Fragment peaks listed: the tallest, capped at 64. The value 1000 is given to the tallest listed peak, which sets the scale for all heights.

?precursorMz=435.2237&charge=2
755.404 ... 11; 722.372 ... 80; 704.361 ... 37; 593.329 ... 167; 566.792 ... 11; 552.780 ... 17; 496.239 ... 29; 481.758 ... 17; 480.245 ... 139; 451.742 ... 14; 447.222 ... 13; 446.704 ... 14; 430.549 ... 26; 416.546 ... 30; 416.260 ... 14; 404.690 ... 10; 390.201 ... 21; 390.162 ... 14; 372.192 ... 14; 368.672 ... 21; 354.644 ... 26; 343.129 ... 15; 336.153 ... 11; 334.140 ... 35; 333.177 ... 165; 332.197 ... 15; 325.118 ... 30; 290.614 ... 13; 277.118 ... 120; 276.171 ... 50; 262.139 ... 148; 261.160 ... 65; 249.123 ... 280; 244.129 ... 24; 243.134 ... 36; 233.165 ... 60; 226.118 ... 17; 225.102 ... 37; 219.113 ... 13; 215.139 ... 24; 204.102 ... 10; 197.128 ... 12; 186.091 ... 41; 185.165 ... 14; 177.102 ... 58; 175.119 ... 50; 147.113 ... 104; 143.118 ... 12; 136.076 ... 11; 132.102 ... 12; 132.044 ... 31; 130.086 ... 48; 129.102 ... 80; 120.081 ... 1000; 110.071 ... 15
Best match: FELFADK (0.99)
Precursor neutral mass: 868.433 Da; Cleavage: one end was not made by the enzyme; Residues the ladder does not order: none
What each peak is:
- imm(F), 120.081
- y1-H2O, 129.102
- y1-NH3, 130.086
- y1, 147.113
- internal EL-CO, 215.139
- internal FA, 219.113
- internal LF-CO, 233.165
- internal EL, 243.134
- y2-H2O, 244.129
- a2, 249.123
- internal LF, 261.160
- y2, 262.139
- b2, 277.118
- internal LFA, 332.197
- y3, 333.177
- internal FAD, 334.140
- b3-H2O, 372.192
- b3, 390.201
- internal LFAD, 447.222
- y4, 480.245
- y5, 593.329
- y6-H2O, 704.361
- y6, 722.372

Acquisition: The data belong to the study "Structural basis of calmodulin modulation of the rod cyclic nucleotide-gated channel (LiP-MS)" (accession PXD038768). Source organism: Bos taurus. The protease here was trypsin. Acquired on Orbitrap Exploris 480 with HCD.